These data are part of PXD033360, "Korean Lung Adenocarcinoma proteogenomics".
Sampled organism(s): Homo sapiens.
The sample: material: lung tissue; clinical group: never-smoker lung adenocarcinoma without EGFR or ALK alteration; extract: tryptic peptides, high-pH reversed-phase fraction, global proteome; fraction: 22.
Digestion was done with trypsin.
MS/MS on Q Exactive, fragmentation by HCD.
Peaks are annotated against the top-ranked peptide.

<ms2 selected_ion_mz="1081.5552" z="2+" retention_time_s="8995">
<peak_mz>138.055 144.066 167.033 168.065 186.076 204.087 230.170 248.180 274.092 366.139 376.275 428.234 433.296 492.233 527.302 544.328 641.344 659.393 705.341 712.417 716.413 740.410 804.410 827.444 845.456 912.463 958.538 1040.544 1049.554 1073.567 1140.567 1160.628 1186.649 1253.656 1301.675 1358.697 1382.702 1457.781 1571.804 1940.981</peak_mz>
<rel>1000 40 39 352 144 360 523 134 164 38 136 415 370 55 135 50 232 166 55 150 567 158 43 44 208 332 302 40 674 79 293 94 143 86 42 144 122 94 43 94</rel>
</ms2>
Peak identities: y1 = 376.275; y2 = 433.296; y4 = 659.393; y5 = 716.413; y6 = 845.456; y7 = 958.538; y8 = 1073.567; y9 = 1186.649; y10 = 1301.675; y11 = 1358.697; y13 = 1571.804; b2 = 492.233; b4 = 705.341; b5 = 804.410; y3-H2O = 544.328; y6-H2O = 827.444; b2-CH4SO = 428.234; b3-CH4SO = 527.302; b4-CH4SO = 641.344; b5-CH4SO = 740.410; b7-CH4SO = 912.463; b9-CH4SO = 1140.567; b10-CH4SO = 1253.656; b11-CH4SO = 1382.702; precursor-CH4SO++ = 1049.554; intact tag = 230.170
Best hit: (+229.16)-M(+15.99)DVNVGDIDIEGPEGK(+229.16) (confidence 0.99)
Calculated mass: 2161.0978 Da | Explained intensity: 66% | Bonds covered: 13 of 15 | Protein match: Neuroblast differentiation-associated protein AHNAK (AHNAK, Q09666) | Position in protein: 1620-1635 | Organism: Homo sapiens | Measured neutral mass: 2161.096 Da